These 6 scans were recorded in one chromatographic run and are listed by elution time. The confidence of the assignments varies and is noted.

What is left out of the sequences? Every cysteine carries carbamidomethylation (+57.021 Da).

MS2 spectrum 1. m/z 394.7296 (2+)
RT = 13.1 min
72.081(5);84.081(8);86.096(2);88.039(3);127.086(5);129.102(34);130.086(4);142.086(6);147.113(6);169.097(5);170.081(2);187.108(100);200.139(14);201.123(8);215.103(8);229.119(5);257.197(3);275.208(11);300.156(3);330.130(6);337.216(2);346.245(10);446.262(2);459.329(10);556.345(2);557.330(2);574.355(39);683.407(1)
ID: DVDLAKK [0.99]
Fragment annotation:
72.081(5) "Imm-V";84.081(8) "Imm-K-NH3";86.096(2) "Imm-L/I";88.039(3) "a1";127.086(5) "none";129.102(34) "y1-H2O";130.086(4) "y1-NH3";142.086(6) "none";147.113(6) "y1";169.097(5) "none";170.081(2) "none";187.108(100) "a2";200.139(14) "int AK";201.123(8) "int DL-CO";215.103(8) "b2";229.119(5) "int DL";257.197(3) "y2-H2O";275.208(11) "y2";300.156(3) "int DLA";330.130(6) "b3";337.216(2) "y6(2+)";346.245(10) "y3";446.262(2) "none";459.329(10) "y4";556.345(2) "y5-H2O";557.330(2) "y5-NH3";574.355(39) "y5";683.407(1) "none"

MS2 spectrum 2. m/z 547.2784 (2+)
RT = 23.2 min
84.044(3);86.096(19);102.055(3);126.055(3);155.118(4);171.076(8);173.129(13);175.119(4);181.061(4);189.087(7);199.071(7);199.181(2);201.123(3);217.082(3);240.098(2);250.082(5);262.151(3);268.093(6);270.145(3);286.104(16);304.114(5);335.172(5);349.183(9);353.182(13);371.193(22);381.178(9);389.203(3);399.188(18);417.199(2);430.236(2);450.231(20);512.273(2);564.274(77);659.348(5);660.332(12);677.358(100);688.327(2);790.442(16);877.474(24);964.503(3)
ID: ESSILNTSSR [0.99]
Fragment annotation:
84.044(3) "Imm-E-H2O";86.096(19) "Imm-L/I";102.055(3) "a1";126.055(3) "none";155.118(4) "none";171.076(8) "none";173.129(13) "int SI-CO";175.119(4) "y1";181.061(4) "none";189.087(7) "a2";199.071(7) "b2-H2O";199.181(2) "none";201.123(3) "int SI";217.082(3) "b2";240.098(2) "none";250.082(5) "none";262.151(3) "y2";268.093(6) "none";270.145(3) "none";286.104(16) "b3-H2O";304.114(5) "b3";335.172(5) "none";349.183(9) "y3";353.182(13) "none";371.193(22) "none";381.178(9) "none";389.203(3) "a4";399.188(18) "b4-H2O";417.199(2) "b4";430.236(2) "y8-H2O(2+)";450.231(20) "y4";512.273(2) "b5-H2O";564.274(77) "y5";659.348(5) "y6-H2O";660.332(12) "y6-NH3";677.358(100) "y6";688.327(2) "none";790.442(16) "y7";877.474(24) "y8";964.503(3) "y9"

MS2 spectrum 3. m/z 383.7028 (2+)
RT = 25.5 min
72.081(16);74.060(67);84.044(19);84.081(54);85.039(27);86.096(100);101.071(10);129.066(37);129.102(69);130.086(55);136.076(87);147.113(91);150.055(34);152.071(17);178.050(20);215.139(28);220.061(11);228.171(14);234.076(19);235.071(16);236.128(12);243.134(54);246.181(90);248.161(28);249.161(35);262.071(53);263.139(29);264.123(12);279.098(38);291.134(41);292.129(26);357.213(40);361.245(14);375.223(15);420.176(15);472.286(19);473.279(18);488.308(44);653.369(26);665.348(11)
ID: no confident match

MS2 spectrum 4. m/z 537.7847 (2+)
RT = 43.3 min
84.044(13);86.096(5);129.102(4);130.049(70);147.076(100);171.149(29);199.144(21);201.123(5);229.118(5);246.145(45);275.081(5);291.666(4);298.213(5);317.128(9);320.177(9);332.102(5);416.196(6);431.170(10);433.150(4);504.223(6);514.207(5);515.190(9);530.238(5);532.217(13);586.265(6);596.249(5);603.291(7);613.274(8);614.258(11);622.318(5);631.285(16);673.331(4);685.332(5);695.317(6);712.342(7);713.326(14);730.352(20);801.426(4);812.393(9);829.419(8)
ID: VVVTNCGVVQ [0.99]
Fragment annotation:
84.044(13) "Imm-Q-NH3";86.096(5) "none";129.102(4) "none";130.049(70) "y1-NH3";147.076(100) "y1";171.149(29) "a2";199.144(21) "b2";201.123(5) "int VT";229.118(5) "y2-NH3";246.145(45) "y2";275.081(5) "int NC";291.666(4) "none";298.213(5) "b3";317.128(9) "int CGV";320.177(9) "none";332.102(5) "int NCG";416.196(6) "int CGVV";431.170(10) "int NCGV";433.150(4) "int TNCG";504.223(6) "none";514.207(5) "none";515.190(9) "none";530.238(5) "none";532.217(13) "none";586.265(6) "none";596.249(5) "none";603.291(7) "none";613.274(8) "none";614.258(11) "none";622.318(5) "none";631.285(16) "none";673.331(4) "b6";685.332(5) "none";695.317(6) "none";712.342(7) "b7-H2O";713.326(14) "b7-NH3";730.352(20) "b7";801.426(4) "a8";812.393(9) "b8-NH3";829.419(8) "b8"

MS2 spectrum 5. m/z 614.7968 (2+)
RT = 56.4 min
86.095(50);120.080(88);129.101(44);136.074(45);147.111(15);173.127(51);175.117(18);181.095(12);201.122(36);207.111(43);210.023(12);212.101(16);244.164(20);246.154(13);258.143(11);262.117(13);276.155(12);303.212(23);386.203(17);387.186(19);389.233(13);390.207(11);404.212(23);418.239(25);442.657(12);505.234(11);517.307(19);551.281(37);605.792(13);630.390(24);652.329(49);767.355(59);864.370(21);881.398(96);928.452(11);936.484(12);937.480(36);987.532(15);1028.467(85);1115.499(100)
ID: ISFNDTFQEK [0.99]
Fragment annotation:
86.095(50) "Imm-L/I";120.080(88) "Imm-F";129.101(44) "y1-H2O";136.074(45) "none";147.111(15) "y1";173.127(51) "a2";175.117(18) "none";181.095(12) "none";201.122(36) "b2";207.111(43) "none";210.023(12) "none";212.101(16) "none";244.164(20) "none";246.154(13) "none";258.143(11) "y2-H2O";262.117(13) "int FN";276.155(12) "y2";303.212(23) "none";386.203(17) "y3-H2O";387.186(19) "y3-NH3";389.233(13) "none";390.207(11) "none";404.212(23) "y3";418.239(25) "none";442.657(12) "none";505.234(11) "none";517.307(19) "none";551.281(37) "y4";605.792(13) "prec-H2O(2+)";630.390(24) "none";652.329(49) "y5";767.355(59) "y6";864.370(21) "y7-NH3";881.398(96) "y7";928.452(11) "none";936.484(12) "none";937.480(36) "none";987.532(15) "none";1028.467(85) "y8";1115.499(100) "y9"

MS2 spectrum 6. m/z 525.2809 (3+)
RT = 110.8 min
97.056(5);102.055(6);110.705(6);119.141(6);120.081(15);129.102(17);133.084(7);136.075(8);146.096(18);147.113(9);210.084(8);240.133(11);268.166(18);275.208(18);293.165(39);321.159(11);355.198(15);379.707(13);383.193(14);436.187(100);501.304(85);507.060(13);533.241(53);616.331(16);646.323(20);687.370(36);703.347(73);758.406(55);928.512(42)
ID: unassigned

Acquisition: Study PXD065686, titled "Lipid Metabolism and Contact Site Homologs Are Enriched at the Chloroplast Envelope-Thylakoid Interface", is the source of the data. Organism: Lathyrus oleraceus. Experimental condition: material: chloroplast membrane fraction; extract: sucrose gradient membrane fraction, in-gel tryptic digest. The proteins had been digested by trypsin. Mass spectrometer: Orbitrap Eclipse.